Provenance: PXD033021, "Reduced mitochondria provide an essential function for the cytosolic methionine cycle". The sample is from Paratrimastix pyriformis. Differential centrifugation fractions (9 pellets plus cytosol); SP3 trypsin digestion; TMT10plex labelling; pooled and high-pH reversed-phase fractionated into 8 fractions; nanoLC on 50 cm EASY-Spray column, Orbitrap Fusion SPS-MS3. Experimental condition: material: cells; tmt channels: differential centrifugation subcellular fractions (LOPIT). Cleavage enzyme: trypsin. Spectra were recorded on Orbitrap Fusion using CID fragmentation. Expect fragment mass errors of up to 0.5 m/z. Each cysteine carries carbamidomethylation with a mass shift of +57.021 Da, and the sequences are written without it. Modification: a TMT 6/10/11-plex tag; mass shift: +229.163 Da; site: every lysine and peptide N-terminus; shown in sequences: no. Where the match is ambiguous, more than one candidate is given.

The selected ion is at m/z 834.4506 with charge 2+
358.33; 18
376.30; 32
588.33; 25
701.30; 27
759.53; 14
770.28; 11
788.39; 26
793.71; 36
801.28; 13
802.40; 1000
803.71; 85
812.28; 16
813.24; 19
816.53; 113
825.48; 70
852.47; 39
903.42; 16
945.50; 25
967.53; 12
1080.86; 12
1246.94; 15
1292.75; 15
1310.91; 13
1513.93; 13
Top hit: QTEIDEM(+15.99)SLK (prob. 0.99)
Modifications: oxidation on M7 | Calculated monoisotopic mass: 1666.8853 Da | Precursor error: +0.8 ppm | Matched intensity: 21% | Backbone bonds with an ion: 5 of 9 | Source protein: Nucleolar protein NOP52/RRP1 (PAPYR_3521, A0ABQ8UQA2) | Location: 44-53 | Taxon: Paratrimastix pyriformis | Precursor neutral mass: 1666.887 Da
Fragment matches: 376.30: y1 | 588.33: b3 | 701.30: b4 | 788.39: a5 | 816.53: b5 | 825.48: precursor-H2O++ | 852.47: y5 | 945.50: b6